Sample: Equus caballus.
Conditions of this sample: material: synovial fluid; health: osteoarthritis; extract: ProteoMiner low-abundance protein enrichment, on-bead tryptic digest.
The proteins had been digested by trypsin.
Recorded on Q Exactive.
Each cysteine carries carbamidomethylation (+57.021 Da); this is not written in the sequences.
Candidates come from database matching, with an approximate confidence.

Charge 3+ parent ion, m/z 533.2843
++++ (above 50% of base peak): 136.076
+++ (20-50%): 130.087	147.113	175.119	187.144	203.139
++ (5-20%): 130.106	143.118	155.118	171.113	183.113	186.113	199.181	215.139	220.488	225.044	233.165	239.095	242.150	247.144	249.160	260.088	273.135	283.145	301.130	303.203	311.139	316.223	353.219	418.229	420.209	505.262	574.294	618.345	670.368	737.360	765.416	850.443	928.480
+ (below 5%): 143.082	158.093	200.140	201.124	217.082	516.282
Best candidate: KAAVYHYFISDGVK (prob. 99%)
Formula: C76H112N18O20
Calculated monoisotopic mass: 1596.8300 Da
Precursor mass error: +0.7 ppm
Bonds covered: 8 of 13
Protein: Complement C3 (C3, A0A9L0RG95)
Protein's organism: Equus caballus
Measured neutral mass: 1596.831 Da
Peptide ends: one end was not made by the enzyme
Identified fragments: 136.076 is Imm-Y, 147.113 is y1, 130.087 is y1-NH3, 303.203 is y3, 301.130 is YH internal, 765.416 is y7, 505.262 is y5, 928.480 is y8, 670.368 is b6, 143.118 is AV-CO internal, 283.145 is YF-CO internal, 183.113 is b2-NH3, 273.135 is YH-CO internal, 618.345 is y6, 311.139 is YF internal, 242.150 is AAV internal, 171.113 is AV internal, 260.088 is SDG internal, 353.219 is b4-NH3, 418.229 is y4, 200.140 is b2, 516.282 is b5-NH3, 143.082 is AA internal, 201.124 is IS internal